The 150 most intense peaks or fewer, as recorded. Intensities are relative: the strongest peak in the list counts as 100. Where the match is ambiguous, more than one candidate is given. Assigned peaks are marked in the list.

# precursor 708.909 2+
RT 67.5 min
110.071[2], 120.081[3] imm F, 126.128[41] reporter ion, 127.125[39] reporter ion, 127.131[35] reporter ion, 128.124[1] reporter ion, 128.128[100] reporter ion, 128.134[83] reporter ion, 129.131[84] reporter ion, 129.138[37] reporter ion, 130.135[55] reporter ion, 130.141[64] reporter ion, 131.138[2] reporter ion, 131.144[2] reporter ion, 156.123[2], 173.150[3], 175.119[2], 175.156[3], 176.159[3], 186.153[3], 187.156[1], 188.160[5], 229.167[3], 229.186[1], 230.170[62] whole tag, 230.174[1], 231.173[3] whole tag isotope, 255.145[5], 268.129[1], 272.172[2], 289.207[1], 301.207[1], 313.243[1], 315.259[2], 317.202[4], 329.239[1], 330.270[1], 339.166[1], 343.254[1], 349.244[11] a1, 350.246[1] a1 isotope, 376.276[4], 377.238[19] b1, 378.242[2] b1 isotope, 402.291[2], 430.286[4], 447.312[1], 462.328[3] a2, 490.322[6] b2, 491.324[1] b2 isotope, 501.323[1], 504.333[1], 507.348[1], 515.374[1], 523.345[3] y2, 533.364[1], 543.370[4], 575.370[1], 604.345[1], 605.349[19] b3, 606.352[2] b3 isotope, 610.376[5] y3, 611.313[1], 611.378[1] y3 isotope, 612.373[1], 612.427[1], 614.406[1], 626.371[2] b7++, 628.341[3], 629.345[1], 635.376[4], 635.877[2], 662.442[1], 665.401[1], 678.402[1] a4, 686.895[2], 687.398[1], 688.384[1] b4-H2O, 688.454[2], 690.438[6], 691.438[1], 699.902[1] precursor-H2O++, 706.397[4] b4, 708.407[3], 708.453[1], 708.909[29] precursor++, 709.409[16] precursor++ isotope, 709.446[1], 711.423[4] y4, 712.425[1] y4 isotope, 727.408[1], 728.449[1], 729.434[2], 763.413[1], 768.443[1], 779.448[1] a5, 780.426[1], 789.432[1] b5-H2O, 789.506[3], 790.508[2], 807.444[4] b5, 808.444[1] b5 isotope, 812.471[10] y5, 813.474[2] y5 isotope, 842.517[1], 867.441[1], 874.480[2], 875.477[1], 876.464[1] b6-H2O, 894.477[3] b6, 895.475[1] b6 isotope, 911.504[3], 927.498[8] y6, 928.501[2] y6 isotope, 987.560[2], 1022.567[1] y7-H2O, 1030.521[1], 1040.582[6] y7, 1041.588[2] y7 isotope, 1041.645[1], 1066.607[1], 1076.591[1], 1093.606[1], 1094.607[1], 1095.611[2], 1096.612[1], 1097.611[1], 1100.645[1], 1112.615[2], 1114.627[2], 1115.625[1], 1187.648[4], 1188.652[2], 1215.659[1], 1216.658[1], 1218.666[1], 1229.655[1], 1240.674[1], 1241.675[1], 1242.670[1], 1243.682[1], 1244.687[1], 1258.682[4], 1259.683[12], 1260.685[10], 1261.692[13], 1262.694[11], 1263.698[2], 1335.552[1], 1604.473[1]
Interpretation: (tmt)-FIDTTSK(tmt)F, probability 99%
Theoretical neutral mass: 1415.8066 Da | Bond coverage: 7 of 7 | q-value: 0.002 | Observed mass: 1415.803 Da | Termini: one end was not made by the enzyme | Residues whose order the peaks leave open: none

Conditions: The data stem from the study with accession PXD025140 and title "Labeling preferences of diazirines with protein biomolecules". The biological material was derived from Homo sapiens. Probe-treated SK-N-SH cells UV-irradiated, lysed, biotin-tagged, streptavidin-enriched, on-bead trypsin digestion, TMT labelling, fractionation; nanoLC C18 (PepMap, 120 min gradient), Orbitrap Fusion HCD data-dependent MS/MS. Experimental condition: strain: SK-N-SH; material: cells; extract: streptavidin enrichment of probe-labelled proteins, tryptic peptides; fraction: fraction 4. The protein sample was treated with trypsin for digestion. Fragmentation by HCD; spectra measured on Orbitrap Fusion.